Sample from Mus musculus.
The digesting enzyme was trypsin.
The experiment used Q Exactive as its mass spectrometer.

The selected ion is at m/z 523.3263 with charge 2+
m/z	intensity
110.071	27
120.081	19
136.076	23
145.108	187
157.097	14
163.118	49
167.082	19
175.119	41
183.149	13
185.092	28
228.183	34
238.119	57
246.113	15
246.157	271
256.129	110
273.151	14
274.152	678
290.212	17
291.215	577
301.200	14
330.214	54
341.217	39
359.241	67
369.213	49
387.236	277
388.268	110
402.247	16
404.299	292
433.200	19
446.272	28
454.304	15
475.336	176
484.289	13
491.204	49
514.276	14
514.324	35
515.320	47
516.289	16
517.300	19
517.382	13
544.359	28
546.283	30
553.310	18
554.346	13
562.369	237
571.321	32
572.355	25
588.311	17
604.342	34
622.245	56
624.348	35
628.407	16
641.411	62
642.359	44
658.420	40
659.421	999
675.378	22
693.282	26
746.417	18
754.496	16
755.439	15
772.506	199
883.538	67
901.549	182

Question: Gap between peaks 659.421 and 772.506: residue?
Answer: Difference 113.085, in line with leucine or isoleucine (L/I) (residue mass 113.084).

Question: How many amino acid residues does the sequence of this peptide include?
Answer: 7 amino acid residues.

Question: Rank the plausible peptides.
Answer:
- [iTRAQ4plex]-ELPSALK[iTRAQ4plex]: very likely

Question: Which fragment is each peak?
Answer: 145.108 (tag ion) | 157.097 (internal PS-28) | 167.082 (internal PS-18) | 185.092 (internal PS) | 238.119 (internal PSA-18) | 246.157 (a1) | 256.129 (internal PSA) | 274.152 (b1) | 291.215 (y1) | 330.214 (y5(2+)) | 359.241 (a2) | 369.213 (internal LPSA) | 387.236 (b2) | 404.299 (y2) | 475.336 (y3) | 484.289 (b3) | 514.324 (prec-18(2+)) | 544.359 (y4-18) | 553.310 (b4-18) | 562.369 (y4) | 571.321 (b4) | 624.348 (b5-18) | 641.411 (y5-18) | 642.359 (b5) | 659.421 (y5) | 754.496 (y6-18) | 755.439 (b6) | 772.506 (y6)